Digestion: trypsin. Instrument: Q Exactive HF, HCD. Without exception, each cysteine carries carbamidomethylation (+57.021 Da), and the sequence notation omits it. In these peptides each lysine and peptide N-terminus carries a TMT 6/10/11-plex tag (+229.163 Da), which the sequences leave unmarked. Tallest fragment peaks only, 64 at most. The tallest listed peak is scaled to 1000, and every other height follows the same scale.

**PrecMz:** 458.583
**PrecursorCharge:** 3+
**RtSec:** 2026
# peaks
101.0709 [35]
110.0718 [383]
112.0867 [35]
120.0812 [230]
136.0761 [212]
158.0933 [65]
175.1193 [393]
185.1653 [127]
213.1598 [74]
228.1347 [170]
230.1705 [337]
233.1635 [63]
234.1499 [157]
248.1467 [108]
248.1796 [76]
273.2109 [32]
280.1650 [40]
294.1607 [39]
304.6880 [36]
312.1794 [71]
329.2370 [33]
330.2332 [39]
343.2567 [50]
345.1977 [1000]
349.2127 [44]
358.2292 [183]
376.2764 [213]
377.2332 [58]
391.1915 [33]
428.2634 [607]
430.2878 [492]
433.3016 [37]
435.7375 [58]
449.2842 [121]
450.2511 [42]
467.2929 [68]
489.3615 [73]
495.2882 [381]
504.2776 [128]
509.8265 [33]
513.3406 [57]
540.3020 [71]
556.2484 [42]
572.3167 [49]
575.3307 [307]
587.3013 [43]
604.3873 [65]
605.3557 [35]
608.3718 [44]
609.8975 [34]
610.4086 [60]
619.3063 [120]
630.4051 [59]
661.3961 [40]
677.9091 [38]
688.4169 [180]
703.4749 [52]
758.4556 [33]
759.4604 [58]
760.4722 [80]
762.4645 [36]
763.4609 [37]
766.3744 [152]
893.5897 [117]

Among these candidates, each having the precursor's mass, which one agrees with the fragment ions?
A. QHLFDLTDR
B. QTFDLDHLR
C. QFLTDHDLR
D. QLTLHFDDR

It's A: QHLFDLTDR. How many b and y ions match? 11 for A, 2 for B, 2 for C and 2 for D.

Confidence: 0.99
Identified fragments: {"175.1193": "y1", "391.1915": "y3", "504.2776": "y4", "619.3063": "y5", "766.3744": "y6", "358.2292": "b1", "495.2882": "b2", "248.1467": "b2 2+", "608.3718": "b3", "304.6880": "b3 2+", "435.7375": "b5 2+", "158.0933": "y1-NH3", "330.2332": "a1", "467.2929": "a2", "101.0709": "imm. Q", "110.0718": "imm. H", "112.0867": "imm. R-NH3", "120.0812": "imm. F", "230.1705": "cleaved tag"}